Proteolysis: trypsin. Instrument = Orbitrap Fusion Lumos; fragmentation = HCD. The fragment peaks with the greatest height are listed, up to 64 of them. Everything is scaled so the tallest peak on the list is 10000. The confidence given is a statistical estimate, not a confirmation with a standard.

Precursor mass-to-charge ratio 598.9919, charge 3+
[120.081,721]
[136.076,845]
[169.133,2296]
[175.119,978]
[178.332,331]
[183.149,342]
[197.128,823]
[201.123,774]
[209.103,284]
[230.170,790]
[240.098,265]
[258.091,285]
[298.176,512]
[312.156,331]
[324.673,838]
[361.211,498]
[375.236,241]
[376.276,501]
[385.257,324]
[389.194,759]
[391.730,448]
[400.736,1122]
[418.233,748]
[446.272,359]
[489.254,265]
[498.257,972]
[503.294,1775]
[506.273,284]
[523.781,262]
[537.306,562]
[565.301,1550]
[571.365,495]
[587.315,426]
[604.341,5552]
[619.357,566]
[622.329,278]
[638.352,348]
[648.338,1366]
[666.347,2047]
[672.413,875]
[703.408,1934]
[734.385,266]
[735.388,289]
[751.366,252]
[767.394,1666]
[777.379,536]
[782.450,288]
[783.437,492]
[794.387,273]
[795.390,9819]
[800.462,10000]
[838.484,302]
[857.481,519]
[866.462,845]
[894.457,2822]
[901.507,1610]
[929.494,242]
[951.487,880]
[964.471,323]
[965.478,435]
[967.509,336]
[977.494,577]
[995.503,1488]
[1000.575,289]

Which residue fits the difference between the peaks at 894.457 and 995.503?
The gap amounts to 101.046; the matching residue is threonine (T) at residue mass 101.048.

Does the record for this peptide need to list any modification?
Yes, a TMT 6/10/11-plex tag on the N-terminus.

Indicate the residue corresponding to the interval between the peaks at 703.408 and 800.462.
They sit 97.054 apart, and that matches proline (P) (residue mass 97.053).

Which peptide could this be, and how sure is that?
(tmt)-MGFTEVTPVTGASLR
Match confidence: 0.99

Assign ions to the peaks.
* 800.462 = y8
* 795.390 = b5
* 604.341 = y6
* 894.457 = b6
* 169.133 = PV-CO internal
* 666.347 = b4
* 703.408 = y7
* 503.294 = y5
* 767.394 = a5
* 901.507 = y9
* 565.301 = b3
* 995.503 = b7
* 648.338 = b4-H2O
* 400.736 = y8++
* 175.119 = y1
* 866.462 = a6
* 197.128 = PV internal
* 230.170 = cleaved tag
* 201.123 = VT internal
* 418.233 = b2
* 120.081 = immonium F
* 977.494 = b7-H2O
* 537.306 = a3
* 777.379 = b5-H2O
* 298.176 = VTP internal
* 361.211 = b1
* 783.437 = y8-NH3
* 391.730 = y8-H2O++
* 587.315 = y6-NH3
* 446.272 = y4
* 638.352 = a4
* 967.509 = a7
* 1000.575 = y10
* 782.450 = y8-H2O
* 375.236 = y3

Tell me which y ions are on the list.
y1, y3, y4, y5, y6, y7, y8, y9 and y10.